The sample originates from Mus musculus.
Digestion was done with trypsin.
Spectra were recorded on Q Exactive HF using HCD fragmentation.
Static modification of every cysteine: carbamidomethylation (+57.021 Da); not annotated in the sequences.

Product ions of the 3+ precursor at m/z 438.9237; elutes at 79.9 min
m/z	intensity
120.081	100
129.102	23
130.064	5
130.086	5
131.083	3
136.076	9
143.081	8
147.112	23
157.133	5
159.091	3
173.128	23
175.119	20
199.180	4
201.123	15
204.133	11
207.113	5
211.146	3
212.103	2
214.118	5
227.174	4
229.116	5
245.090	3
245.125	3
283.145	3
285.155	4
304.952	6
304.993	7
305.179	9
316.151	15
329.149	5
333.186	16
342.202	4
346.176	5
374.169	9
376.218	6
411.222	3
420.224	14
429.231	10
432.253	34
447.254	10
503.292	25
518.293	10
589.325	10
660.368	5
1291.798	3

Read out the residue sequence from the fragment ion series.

Precursor record: m/z 438.9237 | charge 3+ | neutral mass 1313.749 Da.

y series, C-terminal residue first, counted from water plus a proton (19.018):
y1 147.112: +128.094 = K
y2 204.133: +57.021 = G
y3 305.179: +101.046 = T
y4 376.218: +71.039 = A
y5 447.254: +71.036 = A
y6 518.293: +71.039 = A
y7 589.325: +71.032 = A
y8 660.368: +71.043 = A
Between the last y ion and the whole peptide (MH+): 654.39 = an open gap

b-ion ladder, read starting at the N-terminus, from a single proton (1.007):
b2 201.123: +200.116 = a gap that could be L/I + S, or T + V
b3 316.151: +115.028 = D
b4 429.231: +113.080 = L/I

Joining the ladders at b 429.231 and y 660.368: 226.16 = a mass that would fit L/I + L/I

Partial sequence: [gap 200.116]DL[gap 226.16]AAAAATGK. L is written for L/I.

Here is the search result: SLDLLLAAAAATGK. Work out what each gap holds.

200.116 = SL (calculated 200.116)
226.16 = LL (calculated 226.168)
Its calculated mass is 1313.755 Da, and the precursor gives 1313.749.

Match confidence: near certain
Ions assigned:
ion	m/z
y1	147.11
y1-H2O	129.10
a2	173.13
b2	201.12
b3	316.15
y2	204.13
y5	447.25
y6	518.29
b4	429.23
y7	589.33
y3	305.18
y4	376.22
y1-NH3	130.09
internal AAA	214.12
y8	660.37
internal AAAA	285.16
internal LDL	342.20
b4-H2O	411.22